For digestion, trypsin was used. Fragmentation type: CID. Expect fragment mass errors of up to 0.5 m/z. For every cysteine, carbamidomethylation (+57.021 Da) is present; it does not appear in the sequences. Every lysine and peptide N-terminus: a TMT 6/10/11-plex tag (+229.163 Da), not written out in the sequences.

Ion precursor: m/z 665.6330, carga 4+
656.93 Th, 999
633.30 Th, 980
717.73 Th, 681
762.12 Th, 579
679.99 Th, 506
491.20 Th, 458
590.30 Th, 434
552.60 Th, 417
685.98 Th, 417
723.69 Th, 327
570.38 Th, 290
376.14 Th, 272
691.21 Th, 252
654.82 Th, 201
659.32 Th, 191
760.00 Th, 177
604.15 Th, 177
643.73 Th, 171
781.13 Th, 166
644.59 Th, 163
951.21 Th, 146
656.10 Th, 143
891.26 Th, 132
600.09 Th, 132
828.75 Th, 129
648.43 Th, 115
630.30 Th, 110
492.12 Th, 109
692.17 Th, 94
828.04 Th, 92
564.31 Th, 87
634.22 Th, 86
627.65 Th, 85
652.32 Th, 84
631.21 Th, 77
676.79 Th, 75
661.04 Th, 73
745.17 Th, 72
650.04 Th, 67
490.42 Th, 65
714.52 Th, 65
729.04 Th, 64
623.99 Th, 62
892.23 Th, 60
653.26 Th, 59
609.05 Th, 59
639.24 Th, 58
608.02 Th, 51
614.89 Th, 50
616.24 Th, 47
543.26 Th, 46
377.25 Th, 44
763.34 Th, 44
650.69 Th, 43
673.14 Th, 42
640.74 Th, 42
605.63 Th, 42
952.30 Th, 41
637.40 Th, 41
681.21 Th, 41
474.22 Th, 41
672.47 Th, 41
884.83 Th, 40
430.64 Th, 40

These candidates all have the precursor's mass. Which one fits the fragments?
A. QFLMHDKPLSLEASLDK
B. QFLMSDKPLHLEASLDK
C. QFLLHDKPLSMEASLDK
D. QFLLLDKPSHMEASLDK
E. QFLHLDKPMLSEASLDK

The peptide is QFLMSDKPLHLEASLDK (B).

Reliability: secure
Fragment matches: 376.14 -> y1+, 491.20 -> y2+, 604.15 -> y3+, 691.21 -> y4+, 762.12 -> y5+, 891.26 -> y6+, 627.65 -> y9++, 570.38 -> y11+++, 951.21 -> b6+, 654.82 -> b7++, 760.00 -> b9++, 828.75 -> b10++, 552.60 -> b10+++, 884.83 -> b11++, 633.30 -> b12+++, 656.93 -> b13+++, 685.98 -> b14+++, 723.69 -> b15+++, 600.09 -> b3-H2O+, 590.30 -> a3+ or b11+++, 377.25 -> y1+ iso1, 492.12 -> y2+ iso1, 692.17 -> y4+ iso1, 892.23 -> y6+ iso1, 952.30 -> b6+ iso1